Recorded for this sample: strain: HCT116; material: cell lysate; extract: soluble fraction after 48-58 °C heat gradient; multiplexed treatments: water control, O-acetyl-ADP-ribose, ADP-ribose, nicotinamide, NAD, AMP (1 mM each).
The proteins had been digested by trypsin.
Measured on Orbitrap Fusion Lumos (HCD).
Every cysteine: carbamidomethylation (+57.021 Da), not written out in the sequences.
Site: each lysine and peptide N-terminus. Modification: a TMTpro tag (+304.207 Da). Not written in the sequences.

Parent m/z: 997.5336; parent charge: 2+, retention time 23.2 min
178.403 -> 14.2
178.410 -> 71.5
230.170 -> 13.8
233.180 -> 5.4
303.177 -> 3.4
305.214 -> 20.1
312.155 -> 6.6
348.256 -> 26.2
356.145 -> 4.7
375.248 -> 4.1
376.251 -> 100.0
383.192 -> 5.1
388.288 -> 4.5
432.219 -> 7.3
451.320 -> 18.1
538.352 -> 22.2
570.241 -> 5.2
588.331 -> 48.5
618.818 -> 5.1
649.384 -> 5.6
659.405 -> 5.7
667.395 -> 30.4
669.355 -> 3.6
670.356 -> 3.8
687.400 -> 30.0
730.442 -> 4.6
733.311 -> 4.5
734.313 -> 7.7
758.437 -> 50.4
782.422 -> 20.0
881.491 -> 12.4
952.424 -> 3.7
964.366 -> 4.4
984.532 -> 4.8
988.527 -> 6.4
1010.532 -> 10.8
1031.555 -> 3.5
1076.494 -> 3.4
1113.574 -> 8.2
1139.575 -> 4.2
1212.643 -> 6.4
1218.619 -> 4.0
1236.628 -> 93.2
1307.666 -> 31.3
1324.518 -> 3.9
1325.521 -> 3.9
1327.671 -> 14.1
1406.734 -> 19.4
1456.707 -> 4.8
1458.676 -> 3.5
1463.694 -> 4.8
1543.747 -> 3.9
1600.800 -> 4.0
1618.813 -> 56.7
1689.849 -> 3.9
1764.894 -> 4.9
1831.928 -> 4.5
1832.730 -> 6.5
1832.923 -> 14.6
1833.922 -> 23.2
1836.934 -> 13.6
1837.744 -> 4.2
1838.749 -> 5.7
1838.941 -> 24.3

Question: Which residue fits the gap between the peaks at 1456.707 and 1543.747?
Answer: The peaks are 87.040 apart, matching serine (S) with residue mass 87.032.

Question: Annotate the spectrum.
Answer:
  451.320 y1
  538.352 y2
  667.395 y3
  782.422 y4
  881.491 y5
  1010.532 y6
  1139.575 y7
  1236.628 y8
  618.818 y8^2
  1307.666 y9
  1406.734 y10
  1618.813 y12
  376.251 b1
  588.331 b3
  687.400 b4
  758.437 b5
  984.532 b7
  1113.574 b8
  1212.643 b9
  1327.671 b10
  1456.707 b11
  1543.747 b12
  649.384 y3-H2O
  1218.619 y8-H2O
  1600.800 y12-H2O
  348.256 a1
  659.405 a4
  730.442 a5
  988.527 p-H2O^2
  312.155 int PDV
  356.145 int PEE
  383.192 int PDVA
  570.241 int PEEVD
  305.214 intact tag

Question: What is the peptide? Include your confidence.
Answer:
1. APDVAPEEVDESK - firm

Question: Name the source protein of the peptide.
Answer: Neurabin-2 (PPP1R9B, Q96SB3), residues 371 to 383.

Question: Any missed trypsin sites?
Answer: None present.

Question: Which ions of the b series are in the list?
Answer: b1, b3, b4, b5, b7, b8, b9, b10, b11 and b12.